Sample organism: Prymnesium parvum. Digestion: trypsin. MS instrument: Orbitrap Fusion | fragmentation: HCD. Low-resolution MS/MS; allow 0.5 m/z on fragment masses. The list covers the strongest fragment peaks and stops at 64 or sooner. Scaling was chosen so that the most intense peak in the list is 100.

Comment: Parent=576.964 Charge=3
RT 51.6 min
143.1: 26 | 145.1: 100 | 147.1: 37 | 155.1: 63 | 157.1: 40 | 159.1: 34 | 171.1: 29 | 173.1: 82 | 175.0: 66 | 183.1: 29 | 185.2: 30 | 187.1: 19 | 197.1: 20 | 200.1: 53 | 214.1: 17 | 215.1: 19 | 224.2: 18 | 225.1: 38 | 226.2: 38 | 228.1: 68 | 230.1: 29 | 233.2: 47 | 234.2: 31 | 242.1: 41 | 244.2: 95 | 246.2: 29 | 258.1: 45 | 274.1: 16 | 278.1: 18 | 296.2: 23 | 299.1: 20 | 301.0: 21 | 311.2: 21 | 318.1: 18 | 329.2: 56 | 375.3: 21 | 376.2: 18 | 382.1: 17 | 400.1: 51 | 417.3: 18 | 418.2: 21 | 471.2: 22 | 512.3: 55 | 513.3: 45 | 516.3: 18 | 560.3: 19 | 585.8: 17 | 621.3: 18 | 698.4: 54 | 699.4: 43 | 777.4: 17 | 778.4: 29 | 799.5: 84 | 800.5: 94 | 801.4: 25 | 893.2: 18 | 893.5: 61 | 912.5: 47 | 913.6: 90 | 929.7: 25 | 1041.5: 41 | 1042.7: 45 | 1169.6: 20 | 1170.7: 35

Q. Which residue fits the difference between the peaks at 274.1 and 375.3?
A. The match is threonine (T): gap 101.2, residue mass 101.0.

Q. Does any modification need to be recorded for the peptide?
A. The answer is no.

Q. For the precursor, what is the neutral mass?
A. It is 1727.870 Da, since (m/z − 1.00728) × 3 gives that value.

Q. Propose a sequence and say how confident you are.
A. ATSSAAAQELTSVHTVR
Match confidence: almost certain
Lower-ranked matches: none close

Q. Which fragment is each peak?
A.
| m/z | ion |
|---|---|
| 145.1 | a(2) |
| 155.1 | b(2)-H2O |
| 157.1 | y(1)-H2O |
| 173.1 | b(2) |
| 175.0 | y(1) |
| 274.1 | y(2) |
| 375.3 | y(3) |
| 418.2 | b(5) |
| 471.2 | b(6)-H2O |
| 512.3 | y(4) |
| 516.3 | b(11)++ |
| 560.3 | b(7) |
| 585.8 | y(10)++ |
| 621.3 | y(11)++ |
| 698.4 | y(6) |
| 799.5 | y(7) |
| 912.5 | y(8) |
| 1041.5 | y(9) |
| 1169.6 | y(10) |

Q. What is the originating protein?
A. PDZ domain-containing protein (AB1Y20_016815, A0AB34ICC3), residues 472 to 488.